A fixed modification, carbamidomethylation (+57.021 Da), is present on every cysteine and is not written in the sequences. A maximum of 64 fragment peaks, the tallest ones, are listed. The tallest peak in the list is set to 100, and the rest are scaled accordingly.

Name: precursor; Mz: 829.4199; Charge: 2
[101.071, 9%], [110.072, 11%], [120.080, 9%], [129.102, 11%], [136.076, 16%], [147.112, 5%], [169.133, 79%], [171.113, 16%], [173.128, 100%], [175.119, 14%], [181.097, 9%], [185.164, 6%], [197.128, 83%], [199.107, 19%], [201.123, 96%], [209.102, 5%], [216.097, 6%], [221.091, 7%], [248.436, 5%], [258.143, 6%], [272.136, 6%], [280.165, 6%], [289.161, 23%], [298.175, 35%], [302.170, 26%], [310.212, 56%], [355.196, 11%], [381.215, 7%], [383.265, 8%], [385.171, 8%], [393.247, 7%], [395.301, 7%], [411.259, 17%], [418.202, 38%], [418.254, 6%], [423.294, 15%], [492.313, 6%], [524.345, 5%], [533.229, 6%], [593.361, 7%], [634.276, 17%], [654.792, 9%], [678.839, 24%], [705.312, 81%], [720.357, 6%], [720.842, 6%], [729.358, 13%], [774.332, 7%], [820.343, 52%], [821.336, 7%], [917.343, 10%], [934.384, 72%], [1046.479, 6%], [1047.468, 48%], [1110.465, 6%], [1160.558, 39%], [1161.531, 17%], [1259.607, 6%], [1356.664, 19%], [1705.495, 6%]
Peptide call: TVTPVLLNN(+0.98)ATDENR (99%)
Modifications: deamidation on N9
Precursor error: -4.0 ppm
Share of listed intensity explained: 82%
Bonds covered: 13 of 14
Measured neutral mass: 1656.825 Da
Order taken from the database: T1-V2
Interpreted peaks:
ion	m/z
int PV-CO	169.13
int TP-CO	171.11
a2	173.13
y1	175.12
int TP-H2O	181.10
int PV	197.13
int TP	199.11
b2	201.12
y2-NH3	272.14
int VTP-H2O	280.17
y2	289.16
int VTP	298.18
b3	302.17
int PVL	310.21
b4-H2O	381.22
int TPVL	411.26
y3	418.20
int PVLL	423.29
y4	533.23
b6-H2O	593.36
y5	634.28
y12^2	678.84
y6	705.31
y13-H2O^2	720.36
y13-NH3^2	720.84
y13^2	729.36
y7	820.34
y8	934.38
y9	1047.47
y10	1160.56
y11	1259.61
y12	1356.66

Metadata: The sample was digested using trypsin. Instrument used: Q Exactive. Fragmentation used: HCD.